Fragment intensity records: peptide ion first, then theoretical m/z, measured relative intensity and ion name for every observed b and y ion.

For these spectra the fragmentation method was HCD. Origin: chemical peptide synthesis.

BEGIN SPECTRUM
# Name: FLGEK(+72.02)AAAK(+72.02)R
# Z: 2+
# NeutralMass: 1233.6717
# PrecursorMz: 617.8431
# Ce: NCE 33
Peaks
974.527 <999> y8+
588.346 <507> y5+
517.309 <286> y4+
788.462 <280> y6+
261.160 <181> b2+
175.119 <140> y1+
446.272 <123> y3+
917.505 <113> y7+
394.735 <80> y6++
1087.611 <63> y9+
318.181 <58> b3+
375.235 <43> y2+
544.309 <30> y9++
447.224 <17> b4+
487.767 <17> y8++
459.256 <15> y7++
647.340 <15> b5+
860.451 <13> b8+
END SPECTRUM

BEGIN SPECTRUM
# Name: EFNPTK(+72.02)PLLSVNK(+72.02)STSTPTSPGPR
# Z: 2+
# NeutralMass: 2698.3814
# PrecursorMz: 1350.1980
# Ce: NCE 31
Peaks
1911.018 <999> y18+
426.246 <722> y4+
711.378 <652> y7+
789.378 <576> b6+
391.161 <435> b3+
1155.121 <323> y21++
1087.538 <297> y11+
175.119 <286> y1+
1587.797 <276> y15+
1401.697 <254> y13+
1700.881 <248> y16+
899.458 <245> y9+
1000.506 <235> y10+
513.278 <213> y5+
589.262 <196> b5+
1500.765 <195> y14+
1287.654 <184> y12+
272.172 <158> y2+
1112.599 <111> b9+
956.013 <97> y18++
329.193 <88> y3+
999.515 <86> b8+
488.214 <82> b4+
1056.071 <75> y19++
812.426 <72> y8+
1043.539 <29> b18++
1199.631 <20> b10+
1214.616 <13> b22++
1813.965 <12> y17+
277.118 <11> b2+
END SPECTRUM

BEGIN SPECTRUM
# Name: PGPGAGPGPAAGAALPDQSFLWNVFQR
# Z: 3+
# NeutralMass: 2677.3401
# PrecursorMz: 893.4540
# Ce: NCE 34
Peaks
1142.595 <999> b15+
849.437 <982> y6+
1536.759 <956> y12+
175.119 <951> y1+
1029.511 <786> b14+
663.357 <644> y5+
450.246 <565> y3+
962.521 <512> y7+
958.474 <475> b13+
1196.621 <425> y9+
759.378 <376> b10+
380.193 <352> b5+
887.437 <327> b12+
155.081 <238> b2+
1262.640 <238> y25++
549.314 <171> y4+
END SPECTRUM